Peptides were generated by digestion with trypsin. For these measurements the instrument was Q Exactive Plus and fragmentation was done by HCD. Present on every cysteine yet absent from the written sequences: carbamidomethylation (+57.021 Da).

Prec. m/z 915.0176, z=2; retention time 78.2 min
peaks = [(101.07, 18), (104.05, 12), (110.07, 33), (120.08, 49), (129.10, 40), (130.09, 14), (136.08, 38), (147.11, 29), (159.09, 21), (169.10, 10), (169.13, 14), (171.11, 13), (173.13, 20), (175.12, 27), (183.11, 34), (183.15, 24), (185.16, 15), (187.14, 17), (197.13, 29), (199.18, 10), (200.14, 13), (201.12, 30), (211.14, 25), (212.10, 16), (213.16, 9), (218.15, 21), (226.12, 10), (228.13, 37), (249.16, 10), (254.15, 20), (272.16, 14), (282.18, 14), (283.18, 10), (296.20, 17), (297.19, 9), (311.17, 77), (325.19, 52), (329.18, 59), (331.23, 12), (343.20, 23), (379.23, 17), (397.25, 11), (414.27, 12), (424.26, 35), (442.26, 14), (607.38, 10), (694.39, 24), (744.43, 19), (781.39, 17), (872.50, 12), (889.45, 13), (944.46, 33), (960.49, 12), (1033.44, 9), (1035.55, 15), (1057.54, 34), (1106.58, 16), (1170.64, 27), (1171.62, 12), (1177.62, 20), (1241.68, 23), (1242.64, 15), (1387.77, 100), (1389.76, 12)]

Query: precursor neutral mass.
(m/z − 1.00728) × 2 = 1828.021 Da.

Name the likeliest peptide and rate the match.
GAVTLPLAAYQHYILAK (firm)

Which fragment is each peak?
  101.07 a2+
  110.07 imm H
  129.10 y1-H2O+
  130.09 y1-NH3+
  136.08 imm Y
  147.11 y1+
  171.11 AV internal
  183.15 LP-CO internal
  200.14 a3+
  201.12 y2-NH3+
  211.14 LP internal
  218.15 y2+
  228.13 b3+
  282.18 PLA internal
  311.17 b4-H2O+
  329.18 b4+
  331.23 y3+
  414.27 a5+
  424.26 b5-H2O+
  442.26 b5+
  607.38 y5+
  694.39 y12++
  744.43 y6+
  872.50 y7+
  1035.55 y8+
  1106.58 y9+
  1177.62 y10+
  1387.77 y12+

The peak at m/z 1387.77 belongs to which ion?
Assignment for m/z 1387.77: y12+, i.e. the last 12 residues (PLAAYQHYILAK), charge 1+.

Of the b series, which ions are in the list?
b3, b4 and b5.